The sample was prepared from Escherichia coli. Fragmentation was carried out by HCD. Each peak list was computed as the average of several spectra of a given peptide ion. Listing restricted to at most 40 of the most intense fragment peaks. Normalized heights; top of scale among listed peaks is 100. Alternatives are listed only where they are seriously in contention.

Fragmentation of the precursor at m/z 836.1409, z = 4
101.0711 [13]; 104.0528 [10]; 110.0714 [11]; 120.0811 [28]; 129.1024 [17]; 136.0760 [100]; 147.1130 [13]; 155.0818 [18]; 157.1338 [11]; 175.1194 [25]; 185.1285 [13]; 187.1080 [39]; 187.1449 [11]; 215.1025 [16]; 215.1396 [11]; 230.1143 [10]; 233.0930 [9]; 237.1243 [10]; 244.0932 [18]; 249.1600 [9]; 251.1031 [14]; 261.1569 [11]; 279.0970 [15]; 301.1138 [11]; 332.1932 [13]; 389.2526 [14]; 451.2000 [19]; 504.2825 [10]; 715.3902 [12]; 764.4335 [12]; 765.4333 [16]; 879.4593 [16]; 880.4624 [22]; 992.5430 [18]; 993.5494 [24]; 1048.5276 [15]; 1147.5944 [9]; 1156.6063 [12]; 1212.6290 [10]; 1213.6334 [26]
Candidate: YDANNIYLATTYSETQNMTVFADHFVANK
How sure: 90%
Molecular formula: C149H217N37O49S; Theoretical neutral mass: 3340.5347 Da; Order taken from the database: Y1-D2, A3-T19, F21-D23, H24-V26
Fragment ions: 101.0711 Imm-Q; 104.0528 Imm-M; 110.0714 Imm-H; 120.0811 Imm-F; 129.1024 y1-H2O; 136.0760 Imm-Y; 147.1130 y1; 251.1031 a2; 261.1569 y2; 279.0970 b2; 301.1138 internal DAN; 332.1932 y3; 504.2825 internal NIYL; 715.3902 y6; 1048.5276 y9; 1147.5944 y10